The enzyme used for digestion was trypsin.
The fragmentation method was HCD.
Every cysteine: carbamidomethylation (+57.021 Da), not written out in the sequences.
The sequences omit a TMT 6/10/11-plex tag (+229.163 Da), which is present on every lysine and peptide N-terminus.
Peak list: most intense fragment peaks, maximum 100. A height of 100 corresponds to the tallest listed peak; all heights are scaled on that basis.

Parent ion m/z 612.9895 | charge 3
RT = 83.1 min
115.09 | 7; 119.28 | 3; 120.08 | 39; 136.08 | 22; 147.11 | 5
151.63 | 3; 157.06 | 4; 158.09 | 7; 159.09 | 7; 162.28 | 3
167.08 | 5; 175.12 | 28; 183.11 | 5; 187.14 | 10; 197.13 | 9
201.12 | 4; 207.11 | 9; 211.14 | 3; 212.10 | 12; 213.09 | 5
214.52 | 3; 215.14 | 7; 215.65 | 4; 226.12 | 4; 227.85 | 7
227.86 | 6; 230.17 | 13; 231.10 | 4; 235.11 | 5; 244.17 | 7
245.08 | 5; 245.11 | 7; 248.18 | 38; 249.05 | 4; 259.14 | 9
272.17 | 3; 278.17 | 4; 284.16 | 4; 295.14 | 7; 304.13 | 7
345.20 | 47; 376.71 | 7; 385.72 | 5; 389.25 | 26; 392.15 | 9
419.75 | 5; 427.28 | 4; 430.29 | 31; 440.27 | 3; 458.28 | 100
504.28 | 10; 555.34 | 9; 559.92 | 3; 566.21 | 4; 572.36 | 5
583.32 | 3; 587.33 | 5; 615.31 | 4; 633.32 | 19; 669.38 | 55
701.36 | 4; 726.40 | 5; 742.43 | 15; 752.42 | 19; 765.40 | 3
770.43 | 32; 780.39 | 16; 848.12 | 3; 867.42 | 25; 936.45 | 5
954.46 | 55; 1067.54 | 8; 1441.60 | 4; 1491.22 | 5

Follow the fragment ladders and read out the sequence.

The precursor at m/z 612.9895, charge 3+, has a neutral mass of 1835.947 Da.

Starting from water plus a proton (19.018), the y series reads from the C-terminus:
y1 175.12: +156.10 = R
y3 389.25: +214.13 = a gap, perhaps L/I + T
y4 504.28: +115.03 = D
y5 633.32: +129.04 = E
y6 780.39: +147.07 = F
y7 867.42: +87.03 = S
y8 954.46: +87.04 = S
y9 1067.54: +113.08 = L/I
Intact peptide (MH+) less the final y ion: 769.41 = a gap, not read here

b ladder from the N-terminus, baseline proton = 1.007:
b1 345.20: +344.19 = D with the terminal +229.16
b2 458.28: +113.08 = L/I
b3 555.34: +97.06 = P
b4 669.38: +114.04 = N
b5 770.43: +101.05 = T

Together the steps give DLPNTLSSFED(214.13 Da)R, with each open stretch written as its mass. Any L could be I.

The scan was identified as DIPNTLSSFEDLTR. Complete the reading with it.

LT weighs 214.132, for the gap of 214.13.
Its calculated mass is 1835.947 Da, and the precursor gives 1835.947.

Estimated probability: 99%
Assigned peaks:
458.28: b2
669.38: b4
954.46: y8
345.20: b1
120.08: imm F
770.43: b5
430.29: a2
175.12: y1
389.25: y3
867.42: y7
752.42: b5-H2O
633.32: y5
780.39: y6
742.43: a5
230.17: intact tag
212.10: int(PN)
187.14: int(TL-CO)
504.28: y4
207.11: int(SF-CO)
197.13: int(TL-H2O)
259.14: y2-NH3
555.34: b3
392.15: int(FED)
1067.54: y9
215.14: int(TL)
158.09: y1-NH3
936.45: y8-H2O
183.11: int(LS-H2O)
245.08: int(ED)
235.11: int(SF)
615.31: y5-H2O
201.12: int(LS)
440.27: b2-H2O
211.14: int(IP)